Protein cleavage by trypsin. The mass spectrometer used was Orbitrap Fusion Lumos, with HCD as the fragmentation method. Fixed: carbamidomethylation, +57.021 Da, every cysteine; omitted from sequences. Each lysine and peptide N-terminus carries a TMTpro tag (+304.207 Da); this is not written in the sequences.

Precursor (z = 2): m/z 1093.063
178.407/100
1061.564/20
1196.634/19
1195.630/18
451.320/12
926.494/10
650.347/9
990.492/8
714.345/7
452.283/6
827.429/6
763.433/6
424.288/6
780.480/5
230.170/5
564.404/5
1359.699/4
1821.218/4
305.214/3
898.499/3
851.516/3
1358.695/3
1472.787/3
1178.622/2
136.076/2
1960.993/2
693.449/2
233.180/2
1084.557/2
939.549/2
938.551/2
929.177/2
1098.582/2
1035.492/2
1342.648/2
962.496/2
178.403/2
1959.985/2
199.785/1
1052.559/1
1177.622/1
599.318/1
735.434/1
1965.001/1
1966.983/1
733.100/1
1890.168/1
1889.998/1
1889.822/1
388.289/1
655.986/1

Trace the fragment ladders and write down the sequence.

With a charge of 2+, the precursor at m/z 1093.063 amounts to 2184.111 Da as a neutral molecule.

y ladder as read from the C-terminus, with water plus a proton (19.018) as the base:
y1 451.320: +432.302 = K(+304.21)
y2 564.404: +113.084 = L/I
y3 693.449: +129.045 = E
y4 780.480: +87.031 = S
y5 851.516: +71.036 = A
y6 938.551: +87.035 = S
y7 1098.582: +160.031 = C(+57.02)
y8 1195.630: +97.048 = P
y9 1358.695: +163.065 = Y
The whole peptide (MH+) lies 826.42 above the last y ion, matching an open gap

The b ladder begins at 1.007 (a proton) and is read from the N-terminus:
b1 452.283: +451.276 = F with the terminal +304.21
b2 599.318: +147.035 = M(+15.99)
b3 714.345: +115.027 = D
b4 827.429: +113.084 = L/I
b5 990.492: +163.063 = Y

The matched sequence, FM(ox)DLYPCSASELK, has a theoretical mass of 2184.109 Da. Note that the steps do not separate L from I.

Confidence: 99%
Peaks accounted for: Imm-Y 136.08, whole tag 305.21, a1 424.29, y1 451.32, b1 452.28, y2 564.40, b2 599.32, b3-64 650.35, y3 693.45, b3 714.35, b4-64 763.43, y4 780.48, b4 827.43, y5 851.52, b5-64 926.49, y6 938.55, y6 M+1 939.55, a5 962.50, b5 990.49, p-17^2 1084.56, y7 1098.58, y8-18 1177.62, y8 1195.63, y8 M+1 1196.63, y9 1358.70, y9 M+1 1359.70